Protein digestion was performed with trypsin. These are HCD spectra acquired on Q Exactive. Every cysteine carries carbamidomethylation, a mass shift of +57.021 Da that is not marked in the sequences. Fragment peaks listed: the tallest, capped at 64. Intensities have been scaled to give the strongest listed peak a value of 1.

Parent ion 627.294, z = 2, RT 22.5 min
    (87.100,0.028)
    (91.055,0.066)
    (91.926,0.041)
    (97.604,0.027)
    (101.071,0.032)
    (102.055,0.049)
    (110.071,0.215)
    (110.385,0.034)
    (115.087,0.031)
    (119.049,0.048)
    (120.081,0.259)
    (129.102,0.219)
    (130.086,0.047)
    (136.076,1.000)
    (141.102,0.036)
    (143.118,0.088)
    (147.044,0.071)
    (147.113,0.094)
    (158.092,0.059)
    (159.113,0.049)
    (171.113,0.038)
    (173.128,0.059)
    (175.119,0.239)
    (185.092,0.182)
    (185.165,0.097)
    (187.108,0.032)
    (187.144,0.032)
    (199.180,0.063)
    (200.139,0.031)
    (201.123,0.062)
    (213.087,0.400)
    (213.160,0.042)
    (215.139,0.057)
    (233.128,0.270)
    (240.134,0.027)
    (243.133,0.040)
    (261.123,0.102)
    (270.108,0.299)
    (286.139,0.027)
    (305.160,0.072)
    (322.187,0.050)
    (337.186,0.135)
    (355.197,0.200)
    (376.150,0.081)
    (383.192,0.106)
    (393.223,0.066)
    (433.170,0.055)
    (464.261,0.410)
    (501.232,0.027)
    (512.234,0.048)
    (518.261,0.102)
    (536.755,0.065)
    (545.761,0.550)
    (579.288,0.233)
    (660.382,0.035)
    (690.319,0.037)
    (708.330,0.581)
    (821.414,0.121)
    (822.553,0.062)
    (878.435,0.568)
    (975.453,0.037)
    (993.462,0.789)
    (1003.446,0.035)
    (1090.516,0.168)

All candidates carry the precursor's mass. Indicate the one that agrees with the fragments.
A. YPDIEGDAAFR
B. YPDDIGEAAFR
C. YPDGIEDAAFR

C: YPDGIEDAAFR.

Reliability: near certain, 99%
Fragment assignments: 136.076 = imm(Y) | 993.462 = y9 | 708.330 = y6 | 878.435 = y8 | 545.761 = y10^2+ | 464.261 = y4 | 213.087 = internal PD | 270.108 = internal PDG | 233.128 = a2 | 120.081 = imm(F) | 175.119 = y1 | 579.288 = y5 | 185.092 = internal PD-CO | 1090.516 = y10 | 821.414 = y7 | 383.192 = internal PDGI | 261.123 = b2 | 143.118 = internal GI-CO | 376.150 = b3 | 305.160 = y2-NH3 | 393.223 = y3 | 536.755 = y10-H2O^2+ | 158.092 = y1-NH3 | 215.139 = internal IE-CO | 433.170 = b4 | 322.187 = y2 | 102.055 = imm(E) | 512.234 = internal PDGIE | 243.133 = internal IE | 171.113 = internal GI | 690.319 = y6-H2O | 975.453 = y9-H2O | 286.139 = internal DGI